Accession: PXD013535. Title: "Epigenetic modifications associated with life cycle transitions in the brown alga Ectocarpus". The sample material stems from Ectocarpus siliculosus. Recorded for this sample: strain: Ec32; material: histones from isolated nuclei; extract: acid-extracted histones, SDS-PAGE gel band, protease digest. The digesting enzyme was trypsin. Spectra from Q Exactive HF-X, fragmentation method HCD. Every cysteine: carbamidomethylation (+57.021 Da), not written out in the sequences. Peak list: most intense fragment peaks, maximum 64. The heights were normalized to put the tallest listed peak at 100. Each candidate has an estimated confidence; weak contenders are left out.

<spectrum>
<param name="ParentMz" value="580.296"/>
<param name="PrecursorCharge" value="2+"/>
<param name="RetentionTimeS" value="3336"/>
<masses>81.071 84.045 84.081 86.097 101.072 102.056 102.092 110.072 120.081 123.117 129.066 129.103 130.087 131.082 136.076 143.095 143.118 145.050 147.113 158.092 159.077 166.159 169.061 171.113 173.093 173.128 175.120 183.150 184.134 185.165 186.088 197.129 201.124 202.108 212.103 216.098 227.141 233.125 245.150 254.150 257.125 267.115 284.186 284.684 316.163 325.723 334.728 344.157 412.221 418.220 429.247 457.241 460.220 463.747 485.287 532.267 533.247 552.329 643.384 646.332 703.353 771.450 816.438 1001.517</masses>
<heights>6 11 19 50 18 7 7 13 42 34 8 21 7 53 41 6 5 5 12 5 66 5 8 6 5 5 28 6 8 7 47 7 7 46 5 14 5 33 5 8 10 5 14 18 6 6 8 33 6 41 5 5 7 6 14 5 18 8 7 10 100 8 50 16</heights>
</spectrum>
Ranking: {"SAGQIGLDGWR": 0.99}
Matched intensity: 56% | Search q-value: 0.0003 | From protein: Senescence domain-containing protein (Esi_0057_0050, D7G4I0) | Location: 304-314 | Observed mass: 1158.577 Da
Labelled peaks: {"y1": 175.12, "y3": 418.22, "y4": 533.25, "y5": 646.33, "y6": 703.35, "y7": 816.44, "y9": 1001.52, "b2": 159.08, "b3": 216.10, "b4": 344.16, "b5": 457.24, "y1-NH3": 158.09, "y8-H2O++": 463.75, "a2": 131.08, "a4": 316.16, "a5": 429.25, "internal AG": 129.07, "internal IG-CO": 143.12, "internal IG": 171.11, "internal GQ": 186.09, "internal AGQ": 257.13, "immonium Q-NH3": 84.05, "immonium L/I": 86.10, "immonium Q": 101.07}